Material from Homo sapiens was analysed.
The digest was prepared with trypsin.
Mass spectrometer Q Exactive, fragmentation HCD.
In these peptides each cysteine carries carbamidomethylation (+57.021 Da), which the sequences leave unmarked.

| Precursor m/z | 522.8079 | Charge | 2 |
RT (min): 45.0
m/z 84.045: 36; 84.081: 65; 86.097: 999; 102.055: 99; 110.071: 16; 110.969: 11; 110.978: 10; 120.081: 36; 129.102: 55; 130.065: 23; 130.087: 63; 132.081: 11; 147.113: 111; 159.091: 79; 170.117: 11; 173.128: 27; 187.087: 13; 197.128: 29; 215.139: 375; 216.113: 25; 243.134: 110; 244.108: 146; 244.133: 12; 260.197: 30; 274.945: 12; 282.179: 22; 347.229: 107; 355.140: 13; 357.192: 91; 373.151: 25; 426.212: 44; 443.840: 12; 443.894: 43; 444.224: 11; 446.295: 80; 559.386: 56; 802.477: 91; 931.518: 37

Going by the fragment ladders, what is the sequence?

Charge 2+ and m/z 522.8079 put the neutral mass of the precursor at 1043.601 Da.

With water plus a proton (19.018) as the starting point, the y ladder from the C-terminus reads:
y1 147.113: +128.095 = K
y2 260.197: +113.084 = L/I
y3 347.229: +87.032 = S
y4 446.295: +99.066 = V
y5 559.386: +113.091 = L/I
y7 802.477: +243.091 = perhaps D + Q, or E + N, or G + W (order unknown)
y8 931.518: +129.041 = E
Mass difference, last y ion to MH+: 113.09 = L/I

These singly charged ions give only part of the sequence: LE<243.091>LVSLK. L is written for L/I.

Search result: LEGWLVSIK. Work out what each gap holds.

Gap 243.091 -> GW (243.101)
Its calculated mass is 1043.602 Da, and the precursor gives 1043.601.

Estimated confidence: firm, 99%
Fragment matches: imm L/I 86.097 | a2 215.139 | int(GW) 244.108 | y1 147.113 | b2 243.134 | y3 347.229 | imm E 102.055 | int(GWL) 357.192 | y7 802.477 | y4 446.295 | imm W 159.091 | imm K-17 84.081 | y1-17 130.087 | y5 559.386 | y1-18 129.102 | y8 931.518 | imm E-18 84.045 | y2 260.197 | int(EGW) 373.151 | int(GW-28) 216.113 | int(EGW-18) 355.140